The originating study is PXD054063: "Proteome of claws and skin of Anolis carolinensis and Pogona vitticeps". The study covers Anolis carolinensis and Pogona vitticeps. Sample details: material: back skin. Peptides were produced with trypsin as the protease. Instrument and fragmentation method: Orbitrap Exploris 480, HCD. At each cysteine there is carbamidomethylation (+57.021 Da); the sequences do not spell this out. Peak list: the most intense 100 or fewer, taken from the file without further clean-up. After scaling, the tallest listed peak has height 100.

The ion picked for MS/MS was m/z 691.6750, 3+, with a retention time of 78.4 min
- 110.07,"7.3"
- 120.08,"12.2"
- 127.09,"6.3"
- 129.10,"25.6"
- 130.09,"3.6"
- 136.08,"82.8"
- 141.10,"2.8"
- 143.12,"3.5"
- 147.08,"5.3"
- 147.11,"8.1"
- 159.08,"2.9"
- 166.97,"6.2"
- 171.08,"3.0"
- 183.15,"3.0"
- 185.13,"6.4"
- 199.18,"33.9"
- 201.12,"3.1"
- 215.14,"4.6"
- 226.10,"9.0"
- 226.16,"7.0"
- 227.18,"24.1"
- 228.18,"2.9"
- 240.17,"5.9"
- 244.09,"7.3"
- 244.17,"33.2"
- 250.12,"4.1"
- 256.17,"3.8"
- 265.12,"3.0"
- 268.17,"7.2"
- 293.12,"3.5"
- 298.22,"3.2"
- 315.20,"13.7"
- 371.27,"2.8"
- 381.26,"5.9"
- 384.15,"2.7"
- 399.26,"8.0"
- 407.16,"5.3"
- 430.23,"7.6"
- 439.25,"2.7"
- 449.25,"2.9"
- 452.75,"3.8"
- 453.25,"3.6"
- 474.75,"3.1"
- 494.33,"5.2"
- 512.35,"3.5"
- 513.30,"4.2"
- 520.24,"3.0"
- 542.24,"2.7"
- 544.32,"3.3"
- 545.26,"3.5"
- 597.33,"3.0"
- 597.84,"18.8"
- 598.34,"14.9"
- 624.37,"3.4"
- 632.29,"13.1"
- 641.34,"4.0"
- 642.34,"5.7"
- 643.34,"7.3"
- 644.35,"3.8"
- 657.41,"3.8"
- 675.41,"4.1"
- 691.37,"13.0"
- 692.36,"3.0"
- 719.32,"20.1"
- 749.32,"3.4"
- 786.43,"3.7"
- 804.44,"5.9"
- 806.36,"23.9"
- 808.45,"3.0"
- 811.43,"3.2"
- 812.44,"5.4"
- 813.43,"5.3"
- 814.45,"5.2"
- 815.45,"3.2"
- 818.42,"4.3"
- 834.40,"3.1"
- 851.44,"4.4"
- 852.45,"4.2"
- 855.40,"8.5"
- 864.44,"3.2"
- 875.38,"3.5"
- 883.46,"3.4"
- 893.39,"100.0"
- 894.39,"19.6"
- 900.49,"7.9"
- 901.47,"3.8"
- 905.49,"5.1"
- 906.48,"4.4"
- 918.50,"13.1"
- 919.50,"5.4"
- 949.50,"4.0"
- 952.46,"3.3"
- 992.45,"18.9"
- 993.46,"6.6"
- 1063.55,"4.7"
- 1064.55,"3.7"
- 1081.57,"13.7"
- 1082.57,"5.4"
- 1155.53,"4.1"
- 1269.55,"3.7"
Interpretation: LLATLYENYVSSSSDDAPK, 99%
Mods: none; Calculated mass: 2071.9950 Da; Error: +3.9 ppm; Backbone bonds with an ion: 17 of 18; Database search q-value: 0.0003; Source protein: LOW QUALITY PROTEIN: myosin-7B (MYH7B, A0ABM5G4M9); Protein positions: 678-696; Protein's organism: Pogona vitticeps; Neutral mass: 2072.003 Da
Assigned peaks: 129.10 y1-H2O+, 130.09 y1-NH3+, 136.08 imm(Y), 147.11 y1+, 185.13 int LA, 199.18 a2+, 215.14 int TL, 226.16 y2-H2O+, 227.18 b2+, 228.18 b2+ iso1, 244.09 int EN, 244.17 y2+, 298.22 b3+, 315.20 y3+, 371.27 a4+, 381.26 b4-H2O+, 399.26 b4+, 407.16 int YEN, 430.23 y4+, 494.33 b5-H2O+, 512.35 b5+, 520.24 int LYEN, 545.26 y5+, 632.29 y6+, 657.41 b6-H2O+, 675.41 b6+, 719.32 y7+, 804.44 b7+, 806.36 y8+, 875.38 y9-H2O+, 893.39 y9+, 894.39 y9+ iso1, 900.49 b8-H2O+, 901.47 b8-NH3+, 918.50 b8+, 919.50 b8+ iso1, 992.45 y10+, 993.46 y10+ iso1, 1063.55 b9-H2O+, 1064.55 b9-H2O+ iso1, 1081.57 b9+, 1155.53 y11+, 1269.55 y12+